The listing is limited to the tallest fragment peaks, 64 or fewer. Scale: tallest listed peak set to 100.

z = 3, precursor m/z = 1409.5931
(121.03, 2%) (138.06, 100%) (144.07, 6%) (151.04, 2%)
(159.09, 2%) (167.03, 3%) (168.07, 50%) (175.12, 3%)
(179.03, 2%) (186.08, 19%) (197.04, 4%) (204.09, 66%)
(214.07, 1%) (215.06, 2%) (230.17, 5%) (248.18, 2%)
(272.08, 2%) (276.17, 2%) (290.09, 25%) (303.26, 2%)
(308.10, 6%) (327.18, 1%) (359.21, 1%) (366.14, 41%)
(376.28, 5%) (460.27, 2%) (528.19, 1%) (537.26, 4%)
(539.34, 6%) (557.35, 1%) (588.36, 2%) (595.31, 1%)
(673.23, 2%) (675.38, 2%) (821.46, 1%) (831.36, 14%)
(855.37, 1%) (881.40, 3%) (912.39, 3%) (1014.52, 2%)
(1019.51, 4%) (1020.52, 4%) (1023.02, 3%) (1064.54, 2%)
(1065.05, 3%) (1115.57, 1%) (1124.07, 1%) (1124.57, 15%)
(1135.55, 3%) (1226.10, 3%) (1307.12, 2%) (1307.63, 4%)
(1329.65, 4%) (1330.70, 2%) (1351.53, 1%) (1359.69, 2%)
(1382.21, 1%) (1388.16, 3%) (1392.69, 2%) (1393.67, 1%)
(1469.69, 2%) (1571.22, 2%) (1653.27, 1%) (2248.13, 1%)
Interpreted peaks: 138.06 HexNAc fragment oxonium, 144.07 HexNAc fragment oxonium, 168.07 HexNAc-2H2O oxonium, 186.08 HexNAc-H2O oxonium, 204.09 HexNAc oxonium, 230.17 intact tag, 290.09 NeuGc-H2O oxonium, 308.10 NeuGc oxonium, 366.14 HexHexNAc oxonium, 376.28 y1, 528.19 Hex2HexNAc oxonium, 539.34 y2, 821.46 b5, 1023.02 Y0++, 1124.57 Y1++, 1226.10 Y2++, 1307.12 Y3++, 1307.63 y9-H2O, 1388.16 Y4++, 2248.13 Y1
Possible peptides:
1) (tmt)-LTEFTHNSTMDYK(tmt) with an N-glycan of about 2180 Da, composition not settled, taking the precursor as the M+2 isotope peak (confidence 90%)
Neutral mass: 4225.757 Da

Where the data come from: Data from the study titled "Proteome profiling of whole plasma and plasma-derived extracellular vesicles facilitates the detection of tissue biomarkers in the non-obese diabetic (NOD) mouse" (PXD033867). The biological material was derived from Mus musculus. Plasma from pre-diabetic NOD mice (a type 1 diabetes model) was profiled as whole depleted plasma and as plasma-derived extracellular vesicle fractions. The aim was to test whether parallel analysis increases proteome depth and helps find tissue-enriched proteins. Enzyme: trypsin. Note that the data were acquired on Q Exactive HF with HCD fragmentation.